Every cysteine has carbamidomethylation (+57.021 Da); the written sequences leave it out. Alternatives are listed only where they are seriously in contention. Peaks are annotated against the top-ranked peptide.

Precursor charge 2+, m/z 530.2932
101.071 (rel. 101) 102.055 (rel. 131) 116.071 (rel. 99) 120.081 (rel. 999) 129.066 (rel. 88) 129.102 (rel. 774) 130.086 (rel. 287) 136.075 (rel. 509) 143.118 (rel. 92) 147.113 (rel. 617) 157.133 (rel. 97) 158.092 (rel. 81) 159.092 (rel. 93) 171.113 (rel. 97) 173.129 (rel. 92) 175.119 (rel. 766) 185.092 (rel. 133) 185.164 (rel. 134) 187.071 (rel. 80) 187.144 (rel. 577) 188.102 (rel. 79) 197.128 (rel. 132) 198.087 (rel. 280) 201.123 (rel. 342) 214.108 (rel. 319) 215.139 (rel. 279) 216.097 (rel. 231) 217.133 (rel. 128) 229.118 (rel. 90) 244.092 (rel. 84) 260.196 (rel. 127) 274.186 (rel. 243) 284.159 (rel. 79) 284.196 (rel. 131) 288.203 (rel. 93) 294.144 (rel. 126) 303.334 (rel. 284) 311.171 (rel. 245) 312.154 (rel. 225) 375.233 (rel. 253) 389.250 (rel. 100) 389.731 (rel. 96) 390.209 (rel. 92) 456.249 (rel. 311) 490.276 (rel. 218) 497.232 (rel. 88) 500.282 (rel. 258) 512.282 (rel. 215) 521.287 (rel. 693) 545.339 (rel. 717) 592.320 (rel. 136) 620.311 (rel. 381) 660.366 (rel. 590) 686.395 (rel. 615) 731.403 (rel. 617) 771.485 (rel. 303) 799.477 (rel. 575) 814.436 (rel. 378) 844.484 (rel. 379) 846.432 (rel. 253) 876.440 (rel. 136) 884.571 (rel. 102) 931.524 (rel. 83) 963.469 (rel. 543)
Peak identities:
- 175.119: y1
- 545.339: y5
- 521.287: p-18^2
- 731.403: y7
- 660.366: y6
- 844.484: y8
- 198.087: b2-18
- 375.233: y3
- 311.171: b3-18
- 216.097: b2
- 312.154: b3-17
- 101.071: a1
- 288.203: y2
- 497.232: b5-18
- 244.092: ADG internal
- 931.524: y9
- 158.092: y1-17
- 188.102: a2
Plausible peptides:
1. QSLADGLSIR	secure
Formula: C44H78N14O16
Theoretical neutral mass: 1058.5720 Da
Intensity explained: 32%
Cleavages seen: 8 of 9
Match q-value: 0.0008

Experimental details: Protease used: trypsin. Acquisition instrument: Q Exactive HF.